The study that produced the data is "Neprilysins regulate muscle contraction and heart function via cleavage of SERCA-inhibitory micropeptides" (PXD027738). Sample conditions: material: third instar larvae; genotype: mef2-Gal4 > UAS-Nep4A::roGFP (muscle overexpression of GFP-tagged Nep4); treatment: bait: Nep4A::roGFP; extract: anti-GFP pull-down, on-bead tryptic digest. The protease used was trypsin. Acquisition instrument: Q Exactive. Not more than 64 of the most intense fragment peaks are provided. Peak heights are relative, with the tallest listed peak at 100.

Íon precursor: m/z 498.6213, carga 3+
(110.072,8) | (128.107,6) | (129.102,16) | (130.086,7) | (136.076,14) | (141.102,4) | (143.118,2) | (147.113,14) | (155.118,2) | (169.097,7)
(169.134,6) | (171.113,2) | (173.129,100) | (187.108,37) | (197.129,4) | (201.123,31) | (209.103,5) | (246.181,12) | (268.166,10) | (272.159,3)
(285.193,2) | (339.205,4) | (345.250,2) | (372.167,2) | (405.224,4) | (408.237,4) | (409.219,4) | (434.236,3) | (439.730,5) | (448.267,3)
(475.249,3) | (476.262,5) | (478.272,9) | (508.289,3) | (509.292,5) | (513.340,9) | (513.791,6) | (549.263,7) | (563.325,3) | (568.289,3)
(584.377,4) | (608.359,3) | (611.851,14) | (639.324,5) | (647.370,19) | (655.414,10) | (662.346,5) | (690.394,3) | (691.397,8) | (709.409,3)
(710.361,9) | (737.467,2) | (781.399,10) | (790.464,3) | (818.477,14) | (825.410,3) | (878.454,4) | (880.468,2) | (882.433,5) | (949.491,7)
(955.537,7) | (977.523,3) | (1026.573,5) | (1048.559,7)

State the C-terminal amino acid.
Lysine, symbol K.

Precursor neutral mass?
Multiplying (m/z − 1.00728) by 3 gives a neutral mass of 1492.842 Da.

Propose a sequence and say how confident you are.
TVAPVAHYAAPAVVK
Confidence: secure

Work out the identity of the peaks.
147.113 (y1 +K), 246.181 (y2 +V), 345.250 (y3 +V), 173.129 (y3^2), 513.340 (y5 +PA), 584.377 (y6 +A), 655.414 (y7 +A), 818.477 (y8 +Y), 955.537 (y9 +H), 478.272 (y9^2), 1026.573 (y10 +A), 513.791 (y10^2), 563.325 (y11^2 +V), 611.851 (y12^2 +P), 408.237 (y12^3), 647.370 (y13^2 +A), 201.123 (b2 +TV), 272.159 (b3 +A), 129.102 (y1-H2O), 130.086 (y1-NH3), 141.102 (AP-CO internal), 143.118 (VA-CO internal), 169.097 (AP internal), 169.134 (PV-CO internal), 171.113 (VA internal), 197.129 (PV internal), 209.103 (AH internal), 268.166 (VAP internal), 339.205 (APVA internal), 372.167 (AHY internal), 405.224 (PVAH internal), 568.289 (PVAHY internal), 639.324 (PVAHYA internal), 110.072 (immonium H), 136.076 (immonium Y)